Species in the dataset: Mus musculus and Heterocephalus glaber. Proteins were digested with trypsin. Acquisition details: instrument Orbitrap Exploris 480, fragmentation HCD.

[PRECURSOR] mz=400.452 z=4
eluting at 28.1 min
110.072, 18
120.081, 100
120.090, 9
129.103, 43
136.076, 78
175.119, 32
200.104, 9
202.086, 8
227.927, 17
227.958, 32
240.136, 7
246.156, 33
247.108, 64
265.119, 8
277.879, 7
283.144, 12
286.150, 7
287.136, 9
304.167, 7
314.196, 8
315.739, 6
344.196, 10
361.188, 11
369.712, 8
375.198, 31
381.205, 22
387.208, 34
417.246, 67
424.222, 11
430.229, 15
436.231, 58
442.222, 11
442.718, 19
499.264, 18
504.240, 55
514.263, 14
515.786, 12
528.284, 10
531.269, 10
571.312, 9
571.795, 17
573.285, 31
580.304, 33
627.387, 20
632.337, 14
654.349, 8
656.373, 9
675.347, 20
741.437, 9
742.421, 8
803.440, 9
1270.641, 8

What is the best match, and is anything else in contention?
1. EYFERLEKEEAR (confidence 0.99)

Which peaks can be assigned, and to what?
y1 175.119
y2 246.156
y3 375.198
y4 504.240
y5 632.337
y8^2 515.786
y8^3 344.196
y9^2 580.304
y9^3 387.208
y10^3 436.231
y9-NH3^2 571.795
a2 265.119
int ER 286.150
imm(F) 120.081
imm(Y) 136.076

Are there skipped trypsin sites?
2 missed, following R5 and K8.

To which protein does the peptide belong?
cAMP-dependent protein kinase type I-alpha regulatory subunit (Prkar1a, Q9DBC7, Mus musculus), residues 52 to 63.

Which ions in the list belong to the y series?
y1, y2, y3, y4, y5, y8, y9 and y10.